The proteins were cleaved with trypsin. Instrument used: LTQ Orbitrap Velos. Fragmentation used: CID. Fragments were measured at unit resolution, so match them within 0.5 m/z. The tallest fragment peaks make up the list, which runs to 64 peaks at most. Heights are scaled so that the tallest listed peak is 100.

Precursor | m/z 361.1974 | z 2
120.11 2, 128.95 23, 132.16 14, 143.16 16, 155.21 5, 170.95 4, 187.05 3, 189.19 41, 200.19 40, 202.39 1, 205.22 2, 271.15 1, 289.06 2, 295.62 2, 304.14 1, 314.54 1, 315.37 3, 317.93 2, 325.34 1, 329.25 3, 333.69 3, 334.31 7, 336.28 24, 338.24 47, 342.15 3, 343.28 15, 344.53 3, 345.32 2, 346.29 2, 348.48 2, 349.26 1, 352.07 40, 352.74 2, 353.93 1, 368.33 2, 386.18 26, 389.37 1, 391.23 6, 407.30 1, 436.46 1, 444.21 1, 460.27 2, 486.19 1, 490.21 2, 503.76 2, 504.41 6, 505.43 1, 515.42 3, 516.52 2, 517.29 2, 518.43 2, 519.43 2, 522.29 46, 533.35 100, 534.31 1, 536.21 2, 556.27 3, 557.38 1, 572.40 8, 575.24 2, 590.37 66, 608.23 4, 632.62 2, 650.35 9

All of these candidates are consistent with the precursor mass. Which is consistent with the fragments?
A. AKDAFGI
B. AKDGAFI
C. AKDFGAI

Answer: A

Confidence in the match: very high
Explained peaks:
mz,ion
132.16,y1
189.19,y2
336.28,y3
522.29,y5
650.35,y6
200.19,b2
315.37,b3
386.18,b4
533.35,b5
590.37,b6
368.33,b4-H2O
515.42,b5-H2O
572.40,b6-H2O
352.07,parent-H2O^2
534.31,b5 iso1